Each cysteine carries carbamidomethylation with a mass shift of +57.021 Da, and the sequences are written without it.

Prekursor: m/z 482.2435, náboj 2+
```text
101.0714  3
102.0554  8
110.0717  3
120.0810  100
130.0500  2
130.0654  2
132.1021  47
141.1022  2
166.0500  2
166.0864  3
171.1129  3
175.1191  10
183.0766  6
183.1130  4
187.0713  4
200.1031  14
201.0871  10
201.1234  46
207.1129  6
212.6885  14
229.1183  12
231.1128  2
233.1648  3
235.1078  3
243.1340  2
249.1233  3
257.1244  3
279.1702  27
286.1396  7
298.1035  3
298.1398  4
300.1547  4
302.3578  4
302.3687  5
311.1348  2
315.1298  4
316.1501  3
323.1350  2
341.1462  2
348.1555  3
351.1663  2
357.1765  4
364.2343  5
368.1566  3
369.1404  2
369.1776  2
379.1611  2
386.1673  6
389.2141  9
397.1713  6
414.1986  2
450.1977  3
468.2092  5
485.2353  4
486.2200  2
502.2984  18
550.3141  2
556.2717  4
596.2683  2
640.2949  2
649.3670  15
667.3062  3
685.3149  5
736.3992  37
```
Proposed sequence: AQGEVAEFL (high, 99%)
Modified residues: none
Elemental formula: C43H66N10O15
Theoretical neutral mass: 962.4709 Da
Intensity explained: 64%
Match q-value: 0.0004
Protein match: Protein HflK (hflK, A0A378K252)
Location: 278-286
Observed mass: 962.472 Da
Peptide ends: one end was not made by the enzyme
Peaks accounted for:
* 132.1021 = y1
* 279.1702 = y2
* 200.1031 = b2
* 257.1244 = b3
* 386.1673 = b4
* 485.2353 = b5
* 556.2717 = b6
* 685.3149 = b7
* 183.0766 = b2-NH3
* 368.1566 = b4-H2O
* 369.1404 = b4-NH3
* 468.2092 = b5-NH3
* 667.3062 = b7-H2O
* 171.1129 = internal VA
* 187.0713 = internal GE
* 201.0871 = internal AE
* 201.1234 = internal EV-CO
* 229.1183 = internal EV
* 286.1396 = internal GEV
* 300.1547 = internal EVA
* 315.1298 = internal QGE
* 348.1555 = internal AEF
* 357.1765 = internal GEVA
* 414.1986 = internal QGEV
* 101.0714 = imm(Q)
* 102.0554 = imm(E)
* 120.0810 = imm(F)

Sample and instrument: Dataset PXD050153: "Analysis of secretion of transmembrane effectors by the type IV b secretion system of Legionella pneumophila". The analysed material came from Legionella pneumophila. For digestion, trypsin was used. Fragment spectra were generated by HCD and measured on Q Exactive.